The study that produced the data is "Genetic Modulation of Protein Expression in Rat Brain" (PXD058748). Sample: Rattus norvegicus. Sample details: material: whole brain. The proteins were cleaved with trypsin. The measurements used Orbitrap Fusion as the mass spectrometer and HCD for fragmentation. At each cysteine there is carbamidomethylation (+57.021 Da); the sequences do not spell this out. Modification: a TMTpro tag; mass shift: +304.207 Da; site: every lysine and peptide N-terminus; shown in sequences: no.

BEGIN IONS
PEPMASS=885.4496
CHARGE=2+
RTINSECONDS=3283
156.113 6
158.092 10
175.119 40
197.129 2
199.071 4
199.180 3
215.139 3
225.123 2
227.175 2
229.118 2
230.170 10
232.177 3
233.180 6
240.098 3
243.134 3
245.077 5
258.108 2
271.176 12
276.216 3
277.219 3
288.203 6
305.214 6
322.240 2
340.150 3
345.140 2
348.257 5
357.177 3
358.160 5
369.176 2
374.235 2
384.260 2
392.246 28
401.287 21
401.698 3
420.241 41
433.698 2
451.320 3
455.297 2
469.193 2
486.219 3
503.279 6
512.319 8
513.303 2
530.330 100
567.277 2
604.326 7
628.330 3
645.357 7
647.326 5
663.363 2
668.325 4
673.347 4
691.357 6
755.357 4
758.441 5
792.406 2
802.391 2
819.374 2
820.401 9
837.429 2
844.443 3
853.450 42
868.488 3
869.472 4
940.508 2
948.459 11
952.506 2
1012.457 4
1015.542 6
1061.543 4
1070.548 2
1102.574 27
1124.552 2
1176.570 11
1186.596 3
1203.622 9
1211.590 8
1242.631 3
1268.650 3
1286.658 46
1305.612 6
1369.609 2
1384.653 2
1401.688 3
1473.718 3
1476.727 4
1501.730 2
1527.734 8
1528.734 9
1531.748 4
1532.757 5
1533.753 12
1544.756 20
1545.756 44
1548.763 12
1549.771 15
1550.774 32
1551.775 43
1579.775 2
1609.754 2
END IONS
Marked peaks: 175.119 y1; 288.203 y2; 401.287 y3; 530.330 y4; 645.357 y5; 758.441 y6; 1015.542 y8; 1102.574 y9; 1203.622 y10; 420.241 b1; 567.277 b2; 668.325 b3; 755.357 b4; 1012.457 b6; 1369.609 b9; 158.092 y1-NH3; 271.176 y2-NH3; 384.260 y3-NH3; 512.319 y4-H2O; 513.303 y4-NH3; 628.330 y5-NH3; 868.488 y7-H2O; 869.472 y7-NH3; 1186.596 y10-NH3; 1286.658 y11-CH4SO; 503.279 b2-CH4SO; 604.326 b3-CH4SO; 691.357 b4-CH4SO; 820.401 b5-CH4SO; 948.459 b6-CH4SO; 1061.543 b7-CH4SO; 1176.570 b8-CH4SO; 1305.612 b9-CH4SO; 392.246 a1; 853.450 precursor-CH4SO^2; 199.180 internal-IL-CO; 215.139 internal-EI-CO; 225.123 internal-EI-H2O; 227.175 internal-IL; 229.118 internal-LD; 240.098 internal-EQ-H2O; 243.134 internal-EI; 245.077 internal-DE; 258.108 internal-EQ; 340.150 internal-LDE-H2O; 345.140 internal-SEQ; 357.177 internal-QLD; 358.160 internal-LDE; 486.219 internal-EQLD; 305.214 whole tag
Suggested sequence: DM(ox)TSEQLDEILR 0.99
Modified residues: oxidation on M2; Precursor mass error: +0.5 ppm; Share of listed intensity explained: 63%; Bond coverage: 10 of 11; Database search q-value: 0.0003; Species: Rattus norvegicus; Neutral mass: 1768.885 Da; Residues the ladder does not order: E5-Q6